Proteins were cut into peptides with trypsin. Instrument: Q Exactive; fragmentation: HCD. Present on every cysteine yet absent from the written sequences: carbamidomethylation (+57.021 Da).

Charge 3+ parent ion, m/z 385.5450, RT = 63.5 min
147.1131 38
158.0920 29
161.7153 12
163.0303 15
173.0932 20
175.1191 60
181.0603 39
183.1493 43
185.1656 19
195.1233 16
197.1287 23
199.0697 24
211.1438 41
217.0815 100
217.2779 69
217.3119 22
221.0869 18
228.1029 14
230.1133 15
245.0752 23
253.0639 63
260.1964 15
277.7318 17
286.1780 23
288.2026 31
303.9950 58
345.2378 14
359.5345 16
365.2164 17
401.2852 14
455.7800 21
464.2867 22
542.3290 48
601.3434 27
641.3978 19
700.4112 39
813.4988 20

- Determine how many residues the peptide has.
  It has 10 residues.

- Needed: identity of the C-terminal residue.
  Lysine (K).

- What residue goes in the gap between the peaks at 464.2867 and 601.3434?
  It works out to 137.0567, which fits histidine (H) (residue mass 137.0589).

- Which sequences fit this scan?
  DEPLVHVFAK
Est. probability: 99%
Competing matches: -

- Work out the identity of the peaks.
  y1 = 147.1131, a2 = 217.0815, b2 = 245.0752, y3 = 365.2164, y8²⁺ = 455.7800, y4 = 464.2867, y5 = 601.3434, y6 = 700.4112, y7 = 813.4988

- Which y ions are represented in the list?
  y1, y3, y4, y5, y6, y7 and y8.

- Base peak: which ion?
  m/z: 217.0815 | Ion: a2 | Description: the first 2 residues (DE), charge 1+, minus CO

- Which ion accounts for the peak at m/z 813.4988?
  The ion y7 gives the peak at m/z 813.4988; it corresponds to the last 7 residues (LVHVFAK), charge 1+.

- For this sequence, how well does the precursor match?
  Compared with the calculated m/z (385.5450), the error amounts to 0.0 ppm.